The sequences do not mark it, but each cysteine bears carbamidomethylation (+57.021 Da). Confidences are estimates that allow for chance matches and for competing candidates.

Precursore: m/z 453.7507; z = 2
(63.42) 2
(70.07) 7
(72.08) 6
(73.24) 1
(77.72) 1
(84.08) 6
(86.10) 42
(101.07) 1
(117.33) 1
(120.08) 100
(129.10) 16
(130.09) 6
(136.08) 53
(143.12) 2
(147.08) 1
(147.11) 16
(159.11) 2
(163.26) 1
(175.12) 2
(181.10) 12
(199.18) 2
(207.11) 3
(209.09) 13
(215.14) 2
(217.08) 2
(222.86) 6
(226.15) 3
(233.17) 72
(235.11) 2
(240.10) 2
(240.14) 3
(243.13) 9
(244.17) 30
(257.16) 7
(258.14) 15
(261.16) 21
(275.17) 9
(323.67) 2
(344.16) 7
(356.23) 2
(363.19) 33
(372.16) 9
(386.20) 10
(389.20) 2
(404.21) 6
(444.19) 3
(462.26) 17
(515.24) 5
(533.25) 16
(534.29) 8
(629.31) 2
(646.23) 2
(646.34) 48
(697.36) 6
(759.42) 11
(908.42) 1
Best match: FLIEEQK
Probability: 99%
Close rivals: none close
Molecular formula: C42H67N9O13; Calculated monoisotopic mass: 905.4858 Da; Share of listed intensity explained: 63%; Bond coverage: 6 of 6; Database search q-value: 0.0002; Source protein: 60S ribosomal protein L34-B (BJF96_g1896, A0A2J8EGU0); Protein positions: 94-100; Species: Verticillium dahliae; Neutral mass: 905.487 Da; Residues the ladder does not order: none
Peak labels: imm(K-NH3) = 84.08; imm(L/I) = 86.10; imm(Q) = 101.07; imm(F) = 120.08; y1-H2O+ = 129.10; y1-NH3+ = 130.09; y1+ = 147.11; internal IE-CO = 215.14; a2+ = 233.17; internal IE = 243.13; y2-H2O+ = 257.16; y2-NH3+ = 258.14; b2+ = 261.16; y2+ = 275.17; y5++ = 323.67; y3-H2O+ = 386.20; y3+ = 404.21; y4-H2O+ = 515.24; y4+ = 533.25; y5-NH3+ = 629.31; y5+ = 646.34; y6+ = 759.42

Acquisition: Sample source (organism): Verticillium dahliae JR2. Mycelia grown 2 days in simulated xylem medium in light; GFP-trap pull-down; chloroform-methanol extraction; trypsin digestion with RapiGest; StageTip cleanup; LC-MS/MS on Q Exactive HF (HCD); MaxQuant/Perseus label-free analysis. The sample: strain: JR2; material: mycelium; medium: simulated xylem medium; time: 2 days; extract: GFP pull-down eluate. Protease used: trypsin. The peptides were measured on Q Exactive HF. Multiply charged fragments may be listed at their singly charged m/z, since the data were charge-deconvoluted.